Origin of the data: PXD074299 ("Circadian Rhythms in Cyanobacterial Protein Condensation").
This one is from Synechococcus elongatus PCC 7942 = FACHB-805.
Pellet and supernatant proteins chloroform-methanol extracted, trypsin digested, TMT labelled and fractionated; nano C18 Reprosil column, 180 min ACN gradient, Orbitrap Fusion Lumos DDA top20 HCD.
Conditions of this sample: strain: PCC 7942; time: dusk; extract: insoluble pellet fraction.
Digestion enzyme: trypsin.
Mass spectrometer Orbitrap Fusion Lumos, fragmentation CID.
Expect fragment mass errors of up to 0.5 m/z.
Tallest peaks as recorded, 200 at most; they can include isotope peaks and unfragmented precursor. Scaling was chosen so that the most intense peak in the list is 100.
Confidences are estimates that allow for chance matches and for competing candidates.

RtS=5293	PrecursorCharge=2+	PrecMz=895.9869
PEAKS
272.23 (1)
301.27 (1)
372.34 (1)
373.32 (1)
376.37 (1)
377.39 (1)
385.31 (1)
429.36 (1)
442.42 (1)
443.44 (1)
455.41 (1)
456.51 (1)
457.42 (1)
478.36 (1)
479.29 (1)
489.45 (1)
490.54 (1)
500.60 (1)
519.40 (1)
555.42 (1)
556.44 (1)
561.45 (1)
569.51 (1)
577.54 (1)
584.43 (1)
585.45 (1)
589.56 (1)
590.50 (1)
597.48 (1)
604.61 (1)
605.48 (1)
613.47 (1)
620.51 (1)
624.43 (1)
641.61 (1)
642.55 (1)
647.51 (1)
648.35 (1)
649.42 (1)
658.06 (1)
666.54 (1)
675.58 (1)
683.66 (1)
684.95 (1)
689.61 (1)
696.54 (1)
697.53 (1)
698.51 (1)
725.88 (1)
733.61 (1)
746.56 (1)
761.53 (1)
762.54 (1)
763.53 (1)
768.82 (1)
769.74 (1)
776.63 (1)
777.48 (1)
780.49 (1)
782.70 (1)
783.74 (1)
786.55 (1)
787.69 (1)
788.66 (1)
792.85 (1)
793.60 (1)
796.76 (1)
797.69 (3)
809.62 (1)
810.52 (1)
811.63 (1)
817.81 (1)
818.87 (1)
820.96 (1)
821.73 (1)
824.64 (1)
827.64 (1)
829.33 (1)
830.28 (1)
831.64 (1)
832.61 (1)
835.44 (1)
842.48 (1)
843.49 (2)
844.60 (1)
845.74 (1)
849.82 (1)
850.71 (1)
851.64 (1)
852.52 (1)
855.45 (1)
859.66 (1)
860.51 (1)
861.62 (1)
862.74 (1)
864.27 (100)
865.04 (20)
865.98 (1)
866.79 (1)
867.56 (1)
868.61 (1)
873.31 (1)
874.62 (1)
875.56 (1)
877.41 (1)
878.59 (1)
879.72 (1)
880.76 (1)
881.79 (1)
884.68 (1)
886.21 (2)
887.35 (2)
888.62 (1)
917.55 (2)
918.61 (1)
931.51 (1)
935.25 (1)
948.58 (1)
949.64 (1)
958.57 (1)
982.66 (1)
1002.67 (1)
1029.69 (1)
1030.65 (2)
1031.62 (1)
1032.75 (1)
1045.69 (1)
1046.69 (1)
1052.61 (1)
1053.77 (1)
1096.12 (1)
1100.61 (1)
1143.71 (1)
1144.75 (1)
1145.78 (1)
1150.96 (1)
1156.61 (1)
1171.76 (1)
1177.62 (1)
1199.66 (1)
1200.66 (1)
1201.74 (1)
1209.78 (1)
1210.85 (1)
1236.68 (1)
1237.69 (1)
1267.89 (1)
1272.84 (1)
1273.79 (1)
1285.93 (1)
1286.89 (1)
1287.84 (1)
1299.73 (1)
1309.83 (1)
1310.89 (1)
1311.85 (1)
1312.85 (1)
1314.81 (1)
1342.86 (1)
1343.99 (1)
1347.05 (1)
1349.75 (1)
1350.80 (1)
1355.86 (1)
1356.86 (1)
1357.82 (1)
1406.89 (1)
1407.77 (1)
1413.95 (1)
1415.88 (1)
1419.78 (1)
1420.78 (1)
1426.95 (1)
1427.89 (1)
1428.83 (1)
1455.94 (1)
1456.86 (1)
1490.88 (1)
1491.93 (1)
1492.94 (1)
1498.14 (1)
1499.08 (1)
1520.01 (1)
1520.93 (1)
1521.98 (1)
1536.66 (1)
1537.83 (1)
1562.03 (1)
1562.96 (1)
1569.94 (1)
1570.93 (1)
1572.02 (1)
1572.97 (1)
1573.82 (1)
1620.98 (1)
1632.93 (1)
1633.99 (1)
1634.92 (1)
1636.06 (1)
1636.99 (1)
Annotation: y8 (917.55) | y7-NH3 (843.49) | y7-NH3 M+1 (844.60) | y8 M+1 (918.61)
Possible peptides:
  [+229.1629]-AAM[+15.9949]ELLGW[+31.9898]SIGLPR (35%)